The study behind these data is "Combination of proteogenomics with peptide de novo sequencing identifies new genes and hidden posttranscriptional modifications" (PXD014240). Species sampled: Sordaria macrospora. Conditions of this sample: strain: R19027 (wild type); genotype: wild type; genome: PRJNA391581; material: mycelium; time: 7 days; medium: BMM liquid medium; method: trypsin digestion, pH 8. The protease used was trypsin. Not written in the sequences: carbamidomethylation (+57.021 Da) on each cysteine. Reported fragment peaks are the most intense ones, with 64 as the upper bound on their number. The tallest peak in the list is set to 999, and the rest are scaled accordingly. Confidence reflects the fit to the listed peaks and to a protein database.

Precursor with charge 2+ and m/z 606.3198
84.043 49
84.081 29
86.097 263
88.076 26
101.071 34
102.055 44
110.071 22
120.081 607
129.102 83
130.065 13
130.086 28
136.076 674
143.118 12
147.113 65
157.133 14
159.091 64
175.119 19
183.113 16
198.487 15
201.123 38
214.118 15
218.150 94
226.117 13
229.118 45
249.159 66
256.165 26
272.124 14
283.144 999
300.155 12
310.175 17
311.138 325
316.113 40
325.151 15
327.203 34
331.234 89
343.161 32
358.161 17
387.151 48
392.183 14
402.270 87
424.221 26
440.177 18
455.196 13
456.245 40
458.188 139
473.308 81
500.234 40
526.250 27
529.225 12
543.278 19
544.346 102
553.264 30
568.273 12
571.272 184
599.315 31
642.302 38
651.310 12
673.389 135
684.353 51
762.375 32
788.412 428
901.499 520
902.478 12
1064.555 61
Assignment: FYLDEAAAIAK 99%
Molecular formula: C57H86N12O17; Calculated mass: 1210.6234 Da; Explained intensity: 83%; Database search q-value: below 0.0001; Organism: Sordaria macrospora; Observed mass: 1210.625 Da
Fragment matches: 84.043 imm(E-18), 84.081 imm(K-17), 86.097 imm(L/I), 102.055 imm(E), 120.081 imm(F), 129.102 y1-18, 130.086 y1-17, 136.076 imm(Y), 147.113 y1, 201.123 y2-17, 214.118 int. AAA, 218.150 y2, 229.118 int. LD, 256.165 int. AAI, 272.124 int. EAA, 283.144 a2, 311.138 b2, 316.113 int. DEA, 327.203 int. AAAI, 331.234 y3, 343.161 int. EAAA, 358.161 int. LDE, 387.151 int. DEAA, 392.183 int. YLD, 402.270 y4, 424.221 b3, 473.308 y5, 544.346 y6, 673.389 y7, 788.412 y8, 901.499 y9, 1064.555 y10